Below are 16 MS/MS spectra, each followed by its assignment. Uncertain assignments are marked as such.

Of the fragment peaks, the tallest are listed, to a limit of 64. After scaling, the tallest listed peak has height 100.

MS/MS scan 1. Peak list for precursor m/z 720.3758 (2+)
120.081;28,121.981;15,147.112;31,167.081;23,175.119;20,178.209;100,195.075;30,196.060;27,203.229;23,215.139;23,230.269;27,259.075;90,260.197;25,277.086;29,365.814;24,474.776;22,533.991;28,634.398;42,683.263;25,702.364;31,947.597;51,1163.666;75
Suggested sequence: no confident match

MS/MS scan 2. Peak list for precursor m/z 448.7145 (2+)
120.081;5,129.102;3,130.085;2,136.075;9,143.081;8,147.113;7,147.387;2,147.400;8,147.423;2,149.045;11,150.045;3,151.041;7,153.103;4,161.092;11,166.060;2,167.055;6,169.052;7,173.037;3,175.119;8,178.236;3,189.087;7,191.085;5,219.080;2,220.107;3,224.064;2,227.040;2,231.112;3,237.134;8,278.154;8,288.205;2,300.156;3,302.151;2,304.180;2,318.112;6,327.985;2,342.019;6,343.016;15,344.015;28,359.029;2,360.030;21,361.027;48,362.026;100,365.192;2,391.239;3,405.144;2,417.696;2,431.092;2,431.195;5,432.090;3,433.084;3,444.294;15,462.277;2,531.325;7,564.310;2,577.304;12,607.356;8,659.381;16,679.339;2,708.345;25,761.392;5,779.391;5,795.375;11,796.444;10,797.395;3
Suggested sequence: TSMDALMK (prob. 98%)
Marked peaks:
129.102,y1-H2O
130.085,y1-NH3
147.113,y1
161.092,a2
189.087,b2
278.154,y2
391.239,y3
462.277,y4
577.304,y5
708.345,y6
795.375,y7

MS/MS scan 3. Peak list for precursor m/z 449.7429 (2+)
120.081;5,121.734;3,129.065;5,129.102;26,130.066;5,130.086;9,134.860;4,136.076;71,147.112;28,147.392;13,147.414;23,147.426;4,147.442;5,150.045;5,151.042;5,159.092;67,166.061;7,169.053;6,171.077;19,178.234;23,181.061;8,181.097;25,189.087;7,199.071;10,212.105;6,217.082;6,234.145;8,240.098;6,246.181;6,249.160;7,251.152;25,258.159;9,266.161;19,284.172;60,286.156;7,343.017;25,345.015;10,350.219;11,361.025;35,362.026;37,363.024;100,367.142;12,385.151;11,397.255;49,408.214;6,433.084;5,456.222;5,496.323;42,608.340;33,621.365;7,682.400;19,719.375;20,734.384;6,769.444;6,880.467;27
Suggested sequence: ESWVIHK (prob. 95%)
Marked peaks:
129.102,y1-H2O
130.086,y1-NH3
147.112,y1
159.092,immonium W
189.087,a2
199.071,b2-H2O
217.082,b2
266.161,y2-H2O
284.172,y2
350.219,VIH internal
385.151,b3-H2O
397.255,y3
496.323,y4
682.400,y5
769.444,y6

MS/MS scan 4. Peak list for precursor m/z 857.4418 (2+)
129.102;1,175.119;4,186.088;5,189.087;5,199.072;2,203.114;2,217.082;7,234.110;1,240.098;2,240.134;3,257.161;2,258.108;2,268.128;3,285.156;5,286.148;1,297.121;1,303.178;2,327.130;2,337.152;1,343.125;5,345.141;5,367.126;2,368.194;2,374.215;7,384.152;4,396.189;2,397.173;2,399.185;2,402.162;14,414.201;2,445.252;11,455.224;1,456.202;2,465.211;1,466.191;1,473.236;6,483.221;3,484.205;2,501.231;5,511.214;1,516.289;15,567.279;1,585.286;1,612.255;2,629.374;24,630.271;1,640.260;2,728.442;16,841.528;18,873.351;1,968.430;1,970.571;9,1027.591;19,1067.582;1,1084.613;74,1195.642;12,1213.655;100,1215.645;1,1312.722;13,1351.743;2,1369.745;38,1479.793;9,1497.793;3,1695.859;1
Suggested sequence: no confident match

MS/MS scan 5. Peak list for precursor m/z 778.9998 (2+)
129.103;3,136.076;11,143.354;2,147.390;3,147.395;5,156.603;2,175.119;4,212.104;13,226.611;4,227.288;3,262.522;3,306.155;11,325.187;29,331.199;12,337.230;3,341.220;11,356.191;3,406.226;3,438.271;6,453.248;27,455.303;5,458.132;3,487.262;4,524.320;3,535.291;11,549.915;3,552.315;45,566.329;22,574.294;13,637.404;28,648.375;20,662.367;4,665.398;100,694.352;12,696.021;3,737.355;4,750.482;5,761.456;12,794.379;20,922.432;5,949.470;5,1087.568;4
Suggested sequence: not identified

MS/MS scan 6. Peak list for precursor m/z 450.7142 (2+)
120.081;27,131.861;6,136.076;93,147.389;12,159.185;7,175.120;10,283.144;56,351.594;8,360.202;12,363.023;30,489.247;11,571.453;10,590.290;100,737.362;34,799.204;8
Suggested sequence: YFTEQGR (prob. 95%)
Marked peaks:
120.081,immonium F
136.076,immonium Y
175.120,y1
283.144,a2
360.202,y3
489.247,y4
590.290,y5
737.362,y6

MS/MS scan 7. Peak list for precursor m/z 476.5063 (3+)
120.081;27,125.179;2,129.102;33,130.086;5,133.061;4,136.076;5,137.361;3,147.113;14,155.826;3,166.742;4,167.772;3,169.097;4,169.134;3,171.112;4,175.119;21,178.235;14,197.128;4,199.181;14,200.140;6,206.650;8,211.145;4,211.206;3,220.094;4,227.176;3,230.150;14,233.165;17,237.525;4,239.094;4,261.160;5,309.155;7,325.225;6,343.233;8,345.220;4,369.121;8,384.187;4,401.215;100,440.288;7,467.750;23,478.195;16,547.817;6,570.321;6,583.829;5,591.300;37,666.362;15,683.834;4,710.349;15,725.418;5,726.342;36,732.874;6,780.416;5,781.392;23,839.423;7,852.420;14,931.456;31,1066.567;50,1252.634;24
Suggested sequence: unidentified

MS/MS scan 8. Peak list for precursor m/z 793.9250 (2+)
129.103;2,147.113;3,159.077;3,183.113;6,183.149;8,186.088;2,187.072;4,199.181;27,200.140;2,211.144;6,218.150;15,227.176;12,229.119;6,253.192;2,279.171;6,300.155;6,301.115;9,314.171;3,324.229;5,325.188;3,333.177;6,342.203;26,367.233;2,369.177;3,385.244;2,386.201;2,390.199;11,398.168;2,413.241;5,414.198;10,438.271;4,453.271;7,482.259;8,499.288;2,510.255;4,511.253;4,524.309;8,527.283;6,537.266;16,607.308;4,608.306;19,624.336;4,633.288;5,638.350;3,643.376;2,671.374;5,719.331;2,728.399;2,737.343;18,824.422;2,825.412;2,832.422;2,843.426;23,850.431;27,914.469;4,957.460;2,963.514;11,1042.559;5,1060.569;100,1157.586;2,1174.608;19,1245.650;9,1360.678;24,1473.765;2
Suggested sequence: none found

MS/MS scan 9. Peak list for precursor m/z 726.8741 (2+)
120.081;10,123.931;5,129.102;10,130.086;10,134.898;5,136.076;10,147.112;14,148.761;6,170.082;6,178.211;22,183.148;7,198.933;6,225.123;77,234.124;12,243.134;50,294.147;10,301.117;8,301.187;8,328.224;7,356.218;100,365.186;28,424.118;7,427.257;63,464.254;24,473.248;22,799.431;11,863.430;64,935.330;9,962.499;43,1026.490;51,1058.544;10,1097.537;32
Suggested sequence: LLEPGTYNVTAM[Oxidation]K (prob. 60%)
Marked peaks:
129.102,y1-H2O
130.086,y1-NH3
136.076,immonium Y
147.112,y1
294.147,y2
301.187,y3-CH4SO
328.224,a3
356.218,b3
365.186,y3
1097.537,y10

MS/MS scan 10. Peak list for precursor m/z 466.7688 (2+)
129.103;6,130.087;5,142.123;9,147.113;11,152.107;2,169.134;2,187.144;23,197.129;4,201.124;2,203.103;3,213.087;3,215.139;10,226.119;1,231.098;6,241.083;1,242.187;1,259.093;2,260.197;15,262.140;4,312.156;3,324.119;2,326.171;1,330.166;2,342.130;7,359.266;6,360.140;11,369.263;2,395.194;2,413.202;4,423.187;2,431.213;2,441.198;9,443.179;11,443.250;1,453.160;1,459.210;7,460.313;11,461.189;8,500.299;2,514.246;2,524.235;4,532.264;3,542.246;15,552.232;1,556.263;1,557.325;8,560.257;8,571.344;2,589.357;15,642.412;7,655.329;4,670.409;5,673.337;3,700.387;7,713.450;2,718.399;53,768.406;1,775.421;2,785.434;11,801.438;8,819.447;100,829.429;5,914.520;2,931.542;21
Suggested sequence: ITEETVIK (prob. 99%)
Marked peaks:
129.103,y1-H2O
130.087,y1-NH3
147.113,y1
187.144,a2
197.129,b2-H2O
201.124,TV internal
203.103,TE-CO internal
213.087,TE-H2O internal
215.139,b2
231.098,TE internal
241.083,EE-H2O internal
242.187,y2-H2O
259.093,EE internal
260.197,y2
312.156,ETV-H2O internal
326.171,b3-H2O
330.166,ETV internal
342.130,TEE-H2O internal
359.266,y3
360.140,TEE internal
443.250,ETVI internal
459.210,EETV internal
460.313,y4
461.189,TEET internal
556.263,b5-H2O
571.344,y5-H2O
589.357,y5
655.329,b6-H2O
673.337,b6
700.387,y6-H2O
718.399,y6
801.438,y7-H2O
819.447,y7

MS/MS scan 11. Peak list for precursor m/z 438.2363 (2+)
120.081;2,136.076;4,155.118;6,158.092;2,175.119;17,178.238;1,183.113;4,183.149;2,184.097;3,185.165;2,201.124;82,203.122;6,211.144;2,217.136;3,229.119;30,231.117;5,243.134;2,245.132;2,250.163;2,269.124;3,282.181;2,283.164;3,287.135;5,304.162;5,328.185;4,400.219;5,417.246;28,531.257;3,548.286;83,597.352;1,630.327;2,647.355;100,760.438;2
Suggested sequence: not identified

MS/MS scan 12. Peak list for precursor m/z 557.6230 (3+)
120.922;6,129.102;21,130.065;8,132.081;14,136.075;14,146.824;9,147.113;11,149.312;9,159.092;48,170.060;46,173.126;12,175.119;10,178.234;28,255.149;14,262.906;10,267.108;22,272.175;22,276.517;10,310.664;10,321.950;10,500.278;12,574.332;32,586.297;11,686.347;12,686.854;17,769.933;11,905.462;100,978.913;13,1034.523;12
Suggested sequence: WISIHEPQYLQEK (prob. 90%)
Marked peaks:
129.102,y1-H2O
136.075,immonium Y
147.113,y1
159.092,immonium W
267.108,HE internal
272.175,a2
500.278,b4
586.297,y9++
686.347,y11++
686.854,y11++ isotope
905.462,y7
1034.523,y8

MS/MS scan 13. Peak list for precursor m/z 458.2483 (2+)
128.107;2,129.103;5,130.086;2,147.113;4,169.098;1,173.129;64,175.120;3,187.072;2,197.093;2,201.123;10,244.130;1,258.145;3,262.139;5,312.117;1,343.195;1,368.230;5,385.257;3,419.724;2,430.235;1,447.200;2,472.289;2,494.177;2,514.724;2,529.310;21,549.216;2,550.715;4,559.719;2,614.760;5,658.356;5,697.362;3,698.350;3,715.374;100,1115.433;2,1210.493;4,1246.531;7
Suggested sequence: SIGEGSPLR (prob. 90%) or SIGEGSPIR (prob. 5%)
Marked peaks (top candidate):
173.129,a2
175.120,y1
187.072,GE internal
201.123,b2
258.145,b3
368.230,y3-NH3
385.257,y3
472.289,y4
529.310,y5
658.356,y6
697.362,y7-H2O
698.350,y7-NH3
715.374,y7

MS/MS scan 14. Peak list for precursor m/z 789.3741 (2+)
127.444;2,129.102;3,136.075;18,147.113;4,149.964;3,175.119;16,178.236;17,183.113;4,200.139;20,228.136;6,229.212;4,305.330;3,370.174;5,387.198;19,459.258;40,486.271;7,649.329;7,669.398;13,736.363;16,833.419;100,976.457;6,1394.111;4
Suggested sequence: unknown

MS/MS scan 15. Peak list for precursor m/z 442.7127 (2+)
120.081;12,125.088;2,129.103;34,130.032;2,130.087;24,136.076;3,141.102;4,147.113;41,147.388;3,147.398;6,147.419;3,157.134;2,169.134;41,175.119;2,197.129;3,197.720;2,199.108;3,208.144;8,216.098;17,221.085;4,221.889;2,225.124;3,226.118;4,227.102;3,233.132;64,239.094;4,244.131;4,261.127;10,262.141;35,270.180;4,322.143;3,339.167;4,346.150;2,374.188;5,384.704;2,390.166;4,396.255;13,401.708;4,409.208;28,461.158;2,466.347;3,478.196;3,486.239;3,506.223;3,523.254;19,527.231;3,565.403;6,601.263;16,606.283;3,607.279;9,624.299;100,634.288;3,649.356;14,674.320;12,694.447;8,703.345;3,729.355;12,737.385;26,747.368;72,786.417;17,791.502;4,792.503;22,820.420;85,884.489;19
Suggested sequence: M[Oxidation]ITNFDK (prob. 98%)
Marked peaks:
120.081,immonium F
129.103,y1-H2O
130.087,y1-NH3
147.113,y1
197.129,b2-CH4SO
216.098,TN internal
233.132,a2
244.131,y2-H2O
261.127,b2
262.141,y2
409.208,y3
478.196,TNFD internal
506.223,y4-NH3
523.254,y4
606.283,y5-H2O
607.279,y5-NH3
624.299,y5
674.320,b6-CH4SO
737.385,y6

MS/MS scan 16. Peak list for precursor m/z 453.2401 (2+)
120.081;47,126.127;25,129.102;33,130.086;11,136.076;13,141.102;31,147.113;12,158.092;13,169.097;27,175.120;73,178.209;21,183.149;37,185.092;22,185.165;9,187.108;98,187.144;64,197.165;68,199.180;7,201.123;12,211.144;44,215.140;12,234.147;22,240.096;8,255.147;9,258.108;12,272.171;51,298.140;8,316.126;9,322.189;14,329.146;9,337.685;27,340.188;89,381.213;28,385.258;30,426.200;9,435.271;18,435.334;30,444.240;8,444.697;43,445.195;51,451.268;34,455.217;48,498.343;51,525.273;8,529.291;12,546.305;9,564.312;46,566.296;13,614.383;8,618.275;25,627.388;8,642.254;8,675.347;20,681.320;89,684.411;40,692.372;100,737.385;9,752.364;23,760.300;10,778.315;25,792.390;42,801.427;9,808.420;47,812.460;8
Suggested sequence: LPEYDLR (prob. 25%)
Marked peaks:
136.076,immonium Y
158.092,y1-NH3
175.120,y1
183.149,a2
211.144,b2
340.188,b3
444.240,precursor-H2O++
566.296,y4
618.275,b5
792.390,y6

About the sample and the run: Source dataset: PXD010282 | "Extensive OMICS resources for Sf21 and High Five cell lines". Species in the dataset: Spodoptera frugiperda and Trichoplusia ni. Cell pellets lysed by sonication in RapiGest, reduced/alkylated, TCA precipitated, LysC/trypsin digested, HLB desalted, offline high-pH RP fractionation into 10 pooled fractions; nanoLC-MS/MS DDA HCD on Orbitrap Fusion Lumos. Protease for the digest: trypsin. Where isotope peaks gave a fragment's charge, it was converted to its singly charged m/z.